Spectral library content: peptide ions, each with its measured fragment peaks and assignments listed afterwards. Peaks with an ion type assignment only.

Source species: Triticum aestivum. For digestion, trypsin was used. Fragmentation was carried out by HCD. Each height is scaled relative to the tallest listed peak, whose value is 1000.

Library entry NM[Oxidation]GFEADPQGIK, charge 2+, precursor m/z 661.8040
542.331 <1000> "y5",
129.103 <687> "y1-H2O",
262.087 <628> "b2",
147.113 <568> "y1",
120.081 <481> "imm. F",
130.087 <404> "y1-NH3",
1061.527 <307> "y10",
857.439 <280> "y8",
728.394 <269> "y7",
299.173 <224> "internal-QGI",
245.059 <165> "b2-NH3",
198.088 <161> "b2-CH4SO",
317.222 <144> "y3",
1004.503 <134> "y9",
319.107 <125> "b3",
283.140 <95> "internal-PQG",
255.109 <76> "b3-CH4SO",
839.437 <73> "y8-H2O"
Estimated probability: 0.99

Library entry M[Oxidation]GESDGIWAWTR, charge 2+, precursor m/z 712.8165
719.364 <1000> "y5",
1091.531 <917> "y9",
205.065 <650> "b2",
175.120 <648> "y1",
889.467 <646> "y7",
334.107 <441> "b3",
533.287 <421> "y4",
1004.495 <345> "y8",
270.110 <312> "b3-CH4SO",
462.248 <311> "y3",
159.093 <301> "imm. W",
1277.590 <259> "y11",
141.066 <231> "b2-CH4SO",
276.168 <225> "y2",
1220.581 <165> "y10",
177.070 <163> "a2",
832.447 <159> "y6",
515.281 <147> "y4-H2O",
259.142 <133> "y2-NH3"
Estimated probability: 0.99

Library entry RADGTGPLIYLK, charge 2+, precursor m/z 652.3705
136.076 <1000> "imm. Y",
768.401 <524> "b8",
881.487 <402> "b9",
147.113 <388> "y1",
249.160 <374> "internal-IY-CO",
129.102 <353> "y1-H2O",
853.491 <221> "a9",
1044.550 <217> "b10",
130.086 <211> "y1-NH3",
260.197 <185> "y2",
1016.554 <165> "a10",
423.263 <136> "y3",
558.264 <131> "b6",
328.162 <120> "b7^2",
1129.645 <120> "a11",
514.260 <103> "b10-NH3^2",
343.172 <96> "b3",
740.410 <81> "a8",
277.156 <76> "internal-IY",
1157.634 <75> "b11",
183.150 <59> "internal-PL-CO",
159.077 <56> "internal-GT",
441.247 <55> "b9^2",
187.072 <49> "internal-AD",
384.705 <47> "b8^2",
211.145 <39> "internal-PL"
Estimated probability: 0.99

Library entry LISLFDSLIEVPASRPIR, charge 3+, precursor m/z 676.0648
900.509 <1000> "y16^2",
120.081 <872> "imm. F",
199.181 <755> "a2",
669.402 <467> "y12^2",
800.450 <438> "y14^2",
175.119 <389> "y1",
726.914 <271> "y13^2",
227.176 <259> "b2",
173.129 <218> "internal-IS-CO",
201.124 <190> "internal-IS",
779.455 <166> "y7-NH3",
314.209 <155> "b3",
796.486 <143> "y7",
569.342 <134> "y10^2",
448.281 <132> "y8^2",
296.198 <131> "b3-H2O",
791.434 <82> "y14-H2O^2",
1007.562 <76> "y9-NH3",
215.140 <73> "internal-IE-CO",
512.798 <72> "y9^2",
895.550 <64> "y8",
957.039 <63> "y17^2",
211.146 <61> "internal-PI",
385.255 <57> "y3",
891.996 <57> "y16-NH3^2",
197.130 <56> "internal-VP",
243.135 <55> "internal-IE",
183.113 <53> "internal-IS-H2O",
183.150 <53> "internal-PI-CO",
261.159 <51> "internal-LF",
1120.641 <50> "y10-NH3",
229.120 <49> "internal-EV",
158.093 <49> "y1-NH3",
878.531 <49> "y8-NH3",
233.167 <46> "internal-LF-CO",
1024.592 <43> "y9",
348.193 <43> "internal-SLF",
141.103 <43> "internal-PA-CO",
112.088 <41> "imm. R-NH3",
169.134 <41> "internal-VP-CO",
263.105 <40> "internal-FD",
1137.670 <39> "y10",
169.098 <39> "internal-PA"
Estimated probability: 0.99

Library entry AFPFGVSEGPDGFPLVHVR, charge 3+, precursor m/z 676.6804
120.081 <1000> "imm. F",
720.454 <758> "y6",
191.118 <262> "a2",
360.730 <252> "y6^2",
217.134 <193> "internal-FP-CO",
175.119 <148> "y1",
411.248 <144> "y3",
510.318 <140> "y4",
302.151 <138> "internal-PFG",
129.103 <128> "internal-GV-CO",
623.401 <127> "y5",
924.547 <125> "y8",
1193.652 <112> "y11",
245.129 <103> "internal-FP",
110.072 <93> "imm. H",
183.150 <84> "internal-PL-CO",
270.109 <84> "internal-GPD",
401.220 <74> "internal-PFGV",
1136.633 <72> "y10",
1409.724 <69> "y13",
211.145 <59> "internal-PL",
274.189 <50> "y2",
213.088 <48> "internal-PD",
219.114 <46> "b2",
617.298 <44> "internal-PFGVSE",
905.472 <44> "y17^2",
1039.568 <43> "y9",
597.326 <43> "y11^2",
703.421 <34> "y6-NH3",
1322.701 <31> "y12",
783.406 <29> "y15^2",
177.103 <26> "internal-FG-CO",
157.097 <25> "internal-GV",
327.131 <24> "internal-GPDG",
155.082 <24> "internal-GP",
568.812 <24> "y10^2",
310.214 <23> "internal-PLV",
205.099 <23> "internal-FG",
187.109 <21> "internal-VS",
169.098 <21> "internal-VS-H2O",
274.106 <19> "internal-SEG",
237.136 <19> "internal-VH"
Estimated probability: 0.99

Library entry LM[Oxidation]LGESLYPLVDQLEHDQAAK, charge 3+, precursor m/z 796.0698
136.076 <1000> "imm. Y",
732.380 <259> "y13^2",
261.128 <227> "b2",
129.102 <210> "y1-H2O",
1463.752 <179> "y13",
110.071 <173> "imm. H",
147.113 <163> "y1",
1154.546 <82> "y10",
197.129 <65> "b2-CH4SO",
130.087 <63> "y1-NH3",
669.338 <58> "y6",
201.124 <57> "y2-NH3",
233.133 <54> "a2",
1039.511 <50> "y9",
813.918 <50> "y14^2",
1253.614 <47> "y11",
310.214 <42> "b3-CH4SO",
798.373 <41> "y7",
374.211 <37> "b3"
Estimated probability: 0.99